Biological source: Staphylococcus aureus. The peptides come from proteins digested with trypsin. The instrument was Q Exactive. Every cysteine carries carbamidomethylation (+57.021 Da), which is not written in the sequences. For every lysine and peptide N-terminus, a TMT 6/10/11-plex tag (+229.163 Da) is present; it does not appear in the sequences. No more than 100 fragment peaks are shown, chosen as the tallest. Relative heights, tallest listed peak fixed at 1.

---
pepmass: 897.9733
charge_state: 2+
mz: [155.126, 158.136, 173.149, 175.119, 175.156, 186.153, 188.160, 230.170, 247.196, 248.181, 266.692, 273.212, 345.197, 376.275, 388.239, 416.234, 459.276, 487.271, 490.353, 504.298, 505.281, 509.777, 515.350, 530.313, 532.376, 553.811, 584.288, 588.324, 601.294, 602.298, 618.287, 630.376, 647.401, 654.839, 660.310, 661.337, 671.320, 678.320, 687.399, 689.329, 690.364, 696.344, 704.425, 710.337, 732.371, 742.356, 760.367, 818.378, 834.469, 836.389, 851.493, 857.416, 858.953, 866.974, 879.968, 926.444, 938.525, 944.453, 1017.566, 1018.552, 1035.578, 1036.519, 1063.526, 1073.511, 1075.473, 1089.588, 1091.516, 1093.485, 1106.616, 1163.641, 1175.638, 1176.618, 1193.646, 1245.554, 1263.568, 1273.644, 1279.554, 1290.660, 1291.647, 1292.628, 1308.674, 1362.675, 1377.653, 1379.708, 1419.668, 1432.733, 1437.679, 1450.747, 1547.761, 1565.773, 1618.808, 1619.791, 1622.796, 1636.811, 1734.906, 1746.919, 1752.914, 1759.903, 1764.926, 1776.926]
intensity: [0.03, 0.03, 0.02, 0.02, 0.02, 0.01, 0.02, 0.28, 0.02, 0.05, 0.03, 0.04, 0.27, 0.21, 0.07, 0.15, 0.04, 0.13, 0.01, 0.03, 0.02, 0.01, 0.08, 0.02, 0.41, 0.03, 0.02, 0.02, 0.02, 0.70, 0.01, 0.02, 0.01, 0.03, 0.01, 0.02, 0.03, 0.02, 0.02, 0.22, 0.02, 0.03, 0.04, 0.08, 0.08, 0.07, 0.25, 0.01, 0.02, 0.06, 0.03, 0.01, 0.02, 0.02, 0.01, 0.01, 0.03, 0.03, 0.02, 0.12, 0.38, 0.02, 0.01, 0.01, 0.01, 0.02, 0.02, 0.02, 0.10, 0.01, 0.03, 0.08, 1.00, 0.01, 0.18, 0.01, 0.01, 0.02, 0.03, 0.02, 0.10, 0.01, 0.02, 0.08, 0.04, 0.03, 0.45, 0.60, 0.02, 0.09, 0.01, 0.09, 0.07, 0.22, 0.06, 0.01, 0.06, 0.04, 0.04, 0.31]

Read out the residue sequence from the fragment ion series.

The precursor ion (m/z 897.9733, charge 2+) has a neutral mass of 1793.932 Da.

y ions, from the C-terminus, starting at water plus a proton (19.018):
y1 376.275: +357.257 = K(+229.16)
y2 532.376: +156.101 = R
y3 647.401: +115.025 = D
y4 704.425: +57.024 = G
y5 851.493: +147.068 = F
y6 938.525: +87.032 = S
y7 1035.578: +97.053 = P
y8 1106.616: +71.038 = A
y9 1193.646: +87.030 = S
y10 1308.674: +115.028 = D
y11 1379.708: +71.034 = A
y12 1450.747: +71.039 = A
Beyond the last y ion, up to the whole peptide (MH+): 344.19 = D with the terminal +229.16

Reading the b ions from the N-terminus, with a proton (1.007) as the start:
b1 345.197: +344.190 = D with the terminal +229.16
b2 416.234: +71.037 = A
b3 487.271: +71.037 = A
b4 602.298: +115.027 = D
b5 689.329: +87.031 = S
b6 760.367: +71.038 = A
b7 857.416: +97.049 = P
b8 944.453: +87.037 = S
b9 1091.516: +147.063 = F
b11 1263.568: +172.052 = a gap, perhaps D + G
b12 1419.668: +156.100 = R
MH+ less water exceeds the last b ion by 357.26, corresponding to K(+229.16)

The peptide assignment is DAADSAPSFGDRK, for which the calculated mass is 1793.931 Da.

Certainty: very strong, 99%
Assignments: intact tag at 230.170 | b1 at 345.197 | y1 at 376.275 | a2 at 388.239 | b2 at 416.234 | a3 at 459.276 | b3 at 487.271 | y7-NH3^2 at 509.777 | y2-NH3 at 515.350 | y2 at 532.376 | y8^2 at 553.811 | b4-H2O at 584.288 | y9-H2O^2 at 588.324 | b4 at 602.298 | y3-NH3 at 630.376 | y3 at 647.401 | y10^2 at 654.839 | PSFGDR internal at 660.310 | a5 at 661.337 | b5-H2O at 671.320 | y4-NH3 at 687.399 | b5 at 689.329 | y11^2 at 690.364 | y4 at 704.425 | b12^2 at 710.337 | a6 at 732.371 | b6-H2O at 742.356 | b6 at 760.367 | y5-NH3 at 834.469 | y5 at 851.493 | b7 at 857.416 | b8-H2O at 926.444 | y6 at 938.525 | b8 at 944.453 | y7-H2O at 1017.566 | y7-NH3 at 1018.552 | y7 at 1035.578 | a9 at 1063.526 | b9-H2O at 1073.511 | y8-NH3 at 1089.588 | b9 at 1091.516 | y8 at 1106.616 | y9-H2O at 1175.638 | y9-NH3 at 1176.618 | y9 at 1193.646 | b11-H2O at 1245.554 | b11 at 1263.568 | y10-H2O at 1290.660 | y10-NH3 at 1291.647 | y10 at 1308.674 | y11-NH3 at 1362.675 | y11 at 1379.708 | b12 at 1419.668 | y12-H2O at 1432.733 | y12 at 1450.747